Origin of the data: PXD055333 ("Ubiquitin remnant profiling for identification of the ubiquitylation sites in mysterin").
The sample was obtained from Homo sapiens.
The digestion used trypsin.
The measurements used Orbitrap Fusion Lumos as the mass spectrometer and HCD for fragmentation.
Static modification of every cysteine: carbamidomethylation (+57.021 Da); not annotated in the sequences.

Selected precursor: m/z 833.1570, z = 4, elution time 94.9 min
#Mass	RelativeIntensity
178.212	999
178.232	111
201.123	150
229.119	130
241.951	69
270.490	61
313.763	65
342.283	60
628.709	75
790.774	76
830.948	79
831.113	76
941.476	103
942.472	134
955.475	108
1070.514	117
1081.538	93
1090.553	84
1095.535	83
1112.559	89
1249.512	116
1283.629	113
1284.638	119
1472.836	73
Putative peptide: DLVGMGHHFLPSEPTK(gg)WNVEDVYEFIR
Posterior probability: 0.60
Close rivals: something else - 0.40
Neutral mass: 3328.599 Da
Identified fragments: 201.123 a2 | 229.119 b2 | 941.476 y7 | 955.475 y14(2+) | 1070.514 y8 | 1283.629 y10 | 1284.638 y10 13C